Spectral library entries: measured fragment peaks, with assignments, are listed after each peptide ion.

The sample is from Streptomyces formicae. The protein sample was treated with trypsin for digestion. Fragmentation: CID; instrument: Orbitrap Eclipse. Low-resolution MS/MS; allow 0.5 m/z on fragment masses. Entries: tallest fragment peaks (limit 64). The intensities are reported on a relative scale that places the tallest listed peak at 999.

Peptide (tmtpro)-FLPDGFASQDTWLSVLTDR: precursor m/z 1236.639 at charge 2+
424.3 46 a1
452.3 228 b1
453.3 47 b1 iso1
565.3 339 b2
566.4 100 b2 iso1
690.4 92 y6
777.4 384 b4
778.4 191 b4 iso1
804.4 51
845.5 128
982.6 50
989.3 45
1000.3 47
1022.1 71
1023.0 102
1030.7 41
1031.1 73
1031.5 82
1031.9 143
1032.4 43
1040.4 41
1040.9 155
1041.4 126
1052.6 81 b7
1053.6 74
1090.6 253 y9
1091.6 233
1092.5 61
1171.6 41
1173.1 54
1174.5 45
1183.4 57
1191.1 43
1196.1 51
1198.8 41
1201.3 107
1204.0 46
1205.5 48 y10
1205.9 89
1206.6 74
1210.0 60
1210.5 58
1214.0 93
1215.0 69
1219.1 88
1219.5 63
1334.7 50
1382.7 162 b10
1383.7 222
1420.7 76 y12
1421.7 137
1484.6 46
1491.7 64 y13
1492.7 140
1670.8 52
1695.9 343 y15
1696.8 980
1697.9 242
1783.9 111
1811.8 64
1890.9 60 y17-NH3
1907.8 195 y17
1908.9 999
1909.9 265
Chance of being right: 99%